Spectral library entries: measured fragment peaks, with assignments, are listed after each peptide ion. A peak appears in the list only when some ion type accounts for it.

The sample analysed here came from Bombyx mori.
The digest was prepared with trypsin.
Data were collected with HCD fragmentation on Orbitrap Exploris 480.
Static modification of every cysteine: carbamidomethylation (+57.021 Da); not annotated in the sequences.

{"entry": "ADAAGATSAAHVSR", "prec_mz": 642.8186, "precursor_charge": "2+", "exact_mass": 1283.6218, "peakList": [[143.082,6,"int(AA)"],[155.082,4,"int(AT-H2O)"],[159.077,9,"a2"],[173.092,3,"int(AT)"],[175.120,16,"y1"],[187.072,31,"b2"],[200.103,9,"int(AAG)"],[230.114,10,"a3"],[240.099,4,"b3-H2O"],[258.109,74,"b3"],[262.152,13,"y2"],[271.141,6,"int(AAGA)"],[301.151,6,"a4"],[315.131,13,"int(DAAG)"],[329.145,8,"b4"],[358.174,5,"a5"],[361.221,9,"y3"],[364.197,5,"y7(2+)"],[368.156,7,"b5-H2O"],[386.167,16,"b5"],[414.721,12,"y8(2+)"],[450.240,8,"y9(2+)"],[457.205,6,"b6"],[469.744,5,"y10-H2O(2+)"],[478.751,14,"y10(2+)"],[498.278,18,"y4"],[505.264,3,"y11-H2O(2+)"],[514.269,12,"y11(2+)"],[540.780,4,"y12-H2O(2+)"],[549.787,10,"y12(2+)"],[569.318,19,"y5"],[607.301,3,"y13(2+)"],[633.816,4,"precursor-H2O(2+)"],[634.300,4,"precursor-NH3(2+)"],[640.354,22,"y6"],[727.386,47,"y7"],[810.420,3,"y8-H2O"],[811.413,5,"y8-NH3"],[828.434,75,"y8"],[899.471,26,"y9"],[938.483,6,"y10-H2O"],[956.493,100,"y10"],[1027.532,26,"y11"],[1098.566,6,"y12"]]}
Reliability: 99%

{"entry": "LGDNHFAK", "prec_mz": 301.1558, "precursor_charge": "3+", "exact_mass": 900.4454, "peakList": [[101.108,6,"imm(K)"],[110.072,48,"imm(H)"],[120.081,21,"imm(F)"],[129.103,100,"y1-H2O"],[130.087,72,"y1-NH3"],[143.118,15,"a2"],[147.113,86,"y1"],[218.150,21,"y2"],[251.643,7,"y4(2+)"],[258.146,7,"a3"],[308.665,22,"y5(2+)"],[357.664,9,"y6-NH3(2+)"],[365.219,20,"y3"],[366.178,13,"y6(2+)"],[386.176,12,"y7-NH3(2+)"],[394.688,34,"y7(2+)"],[399.179,12,"int(NHF)"],[424.159,15,"int(GDNH)"],[502.279,11,"y4"],[616.321,11,"y5"]]}
Reliability: 99%

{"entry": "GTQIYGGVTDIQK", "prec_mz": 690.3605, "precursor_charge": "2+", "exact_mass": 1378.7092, "peakList": [[147.113,39,"y1"],[159.077,11,"b2"],[257.161,16,"y2-H2O"],[258.144,26,"y2-NH3"],[269.125,100,"b3-H2O"],[275.172,19,"y2"],[287.136,73,"b3"],[372.224,7,"a4"],[388.257,21,"y3"],[400.221,13,"b4"],[503.284,17,"y4"],[604.334,27,"y5"],[760.422,20,"y7"],[817.445,83,"y8"],[980.507,99,"y9"],[1093.596,28,"y10"]]}
Reliability: 99%

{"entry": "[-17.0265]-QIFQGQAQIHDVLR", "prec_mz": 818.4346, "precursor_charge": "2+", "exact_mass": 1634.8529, "peakList": [[175.119,42,"y1"],[186.088,14,"int(QG)"],[197.129,9,"a2"],[276.135,46,"int(FQ)"],[288.204,18,"y2"],[314.146,9,"int(QGQ)"],[333.157,13,"int(FQG)"],[372.192,25,"b3"],[385.185,6,"int(QGQA)"],[387.273,33,"y3"],[389.220,16,"int(IFQ)"],[476.273,6,"y8(2+)"],[500.251,16,"b4"],[502.300,36,"y4"],[531.793,8,"y9-NH3(2+)"],[557.273,25,"b5"],[568.813,15,"y10(2+)"],[623.837,12,"y11-H2O(2+)"],[624.333,23,"y11-NH3(2+)"],[632.843,6,"y11(2+)"],[639.359,78,"y5"],[685.330,9,"b6"],[706.375,10,"y12(2+)"],[739.341,6,"b7-NH3"],[752.444,45,"y6"],[756.370,23,"b7"],[809.427,6,"precursor-H2O(2+)"],[809.924,16,"precursor-NH3(2+)"],[863.482,10,"y7-NH3"],[880.505,43,"y7"],[951.540,81,"y8"],[1062.564,10,"y9-NH3"],[1079.600,23,"y9"],[1119.594,18,"y10-NH3"],[1136.618,100,"y10"],[1247.651,14,"y11-NH3"],[1264.681,15,"y11"]]}
Reliability: 99%

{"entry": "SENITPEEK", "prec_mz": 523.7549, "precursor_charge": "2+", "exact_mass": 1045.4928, "peakList": [[129.103,66,"y1-H2O"],[130.087,24,"y1-NH3"],[147.113,39,"y1"],[189.087,91,"a2"],[217.082,61,"b2"],[258.146,15,"y2-H2O"],[276.156,25,"y2"],[331.125,25,"b3"],[356.146,18,"int(PEE)"],[387.192,8,"y3-H2O"],[457.193,7,"int(TPEE)"],[502.252,100,"y4"],[585.289,10,"y5-H2O"],[603.300,58,"y5"],[716.382,14,"y6"],[813.405,9,"y7-NH3"],[830.429,35,"y7"]]}
Reliability: 99%

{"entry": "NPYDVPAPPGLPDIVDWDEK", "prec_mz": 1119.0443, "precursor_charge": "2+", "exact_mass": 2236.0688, "peakList": [[159.092,9,"imm(W)"],[169.098,7,"int(PA)"],[184.109,8,"a2"],[195.076,6,"b2-NH3"],[197.129,5,"int(VP)"],[212.103,18,"b2"],[233.129,9,"int(PY-CO)"],[258.146,6,"y2-H2O"],[261.125,8,"int(PY)"],[276.158,6,"y2"],[279.099,7,"int(YD)"],[357.155,10,"b3-H2O"],[358.140,8,"b3-NH3"],[365.221,8,"int(VPAP)"],[375.166,17,"b3"],[376.151,33,"int(PYD)"],[472.183,10,"b4-H2O"],[473.167,22,"b4-NH3"],[475.221,13,"int(PYDV)"],[490.194,89,"b4"],[533.312,7,"int(PAPPGL)"],[540.267,4,"int(PDIVD)"],[561.269,21,"a5"],[571.246,6,"b5-H2O"],[572.237,25,"b5-NH3"],[577.270,13,"y4"],[589.263,38,"b5"],[692.281,9,"y5"],[740.871,34,"y13(2+)"],[757.356,8,"b7"],[791.356,8,"y6"],[1116.525,43,"y9"],[1286.623,15,"y11"],[1383.679,17,"y12"],[1462.720,10,"y13-H2O"],[1480.736,100,"y13"],[1551.779,9,"y14"],[1630.823,5,"y15-H2O"],[1648.831,68,"y15"],[1747.904,6,"y16"]]}
Reliability: 99%